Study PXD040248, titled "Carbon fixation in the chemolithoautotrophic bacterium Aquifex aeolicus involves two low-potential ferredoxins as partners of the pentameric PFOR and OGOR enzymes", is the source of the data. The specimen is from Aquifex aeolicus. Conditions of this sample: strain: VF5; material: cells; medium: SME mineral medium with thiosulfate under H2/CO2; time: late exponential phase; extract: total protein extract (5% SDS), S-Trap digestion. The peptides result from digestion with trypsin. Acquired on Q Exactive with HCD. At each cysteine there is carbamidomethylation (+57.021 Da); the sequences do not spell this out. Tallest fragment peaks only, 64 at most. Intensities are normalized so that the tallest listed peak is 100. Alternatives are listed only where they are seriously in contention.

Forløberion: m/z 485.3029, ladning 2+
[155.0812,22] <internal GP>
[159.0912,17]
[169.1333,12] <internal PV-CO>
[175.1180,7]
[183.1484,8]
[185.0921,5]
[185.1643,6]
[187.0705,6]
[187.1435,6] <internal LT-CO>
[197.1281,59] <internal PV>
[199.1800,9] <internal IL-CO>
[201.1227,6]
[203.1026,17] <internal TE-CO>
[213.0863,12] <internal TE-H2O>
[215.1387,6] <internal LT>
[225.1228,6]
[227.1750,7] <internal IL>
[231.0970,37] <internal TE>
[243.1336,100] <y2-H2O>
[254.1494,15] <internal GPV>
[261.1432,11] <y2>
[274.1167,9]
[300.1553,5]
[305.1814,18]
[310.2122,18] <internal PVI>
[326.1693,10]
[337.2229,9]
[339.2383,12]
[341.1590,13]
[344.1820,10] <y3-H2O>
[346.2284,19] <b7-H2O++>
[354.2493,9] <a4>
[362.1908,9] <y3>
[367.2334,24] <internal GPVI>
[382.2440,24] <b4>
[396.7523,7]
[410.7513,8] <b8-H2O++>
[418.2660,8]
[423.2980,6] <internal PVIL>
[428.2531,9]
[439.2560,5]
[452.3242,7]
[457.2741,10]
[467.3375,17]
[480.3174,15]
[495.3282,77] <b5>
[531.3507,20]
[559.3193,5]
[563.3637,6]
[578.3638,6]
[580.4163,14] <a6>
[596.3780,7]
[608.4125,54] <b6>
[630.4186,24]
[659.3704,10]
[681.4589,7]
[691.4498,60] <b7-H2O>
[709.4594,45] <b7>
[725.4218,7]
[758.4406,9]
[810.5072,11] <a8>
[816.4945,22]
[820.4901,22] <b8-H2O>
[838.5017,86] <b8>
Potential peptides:
  KGPVILTEL | 0.99
Mods: none
Precursor mass error: +0.6 ppm
Share of listed intensity explained: 71%
Bond coverage: 5 of 8
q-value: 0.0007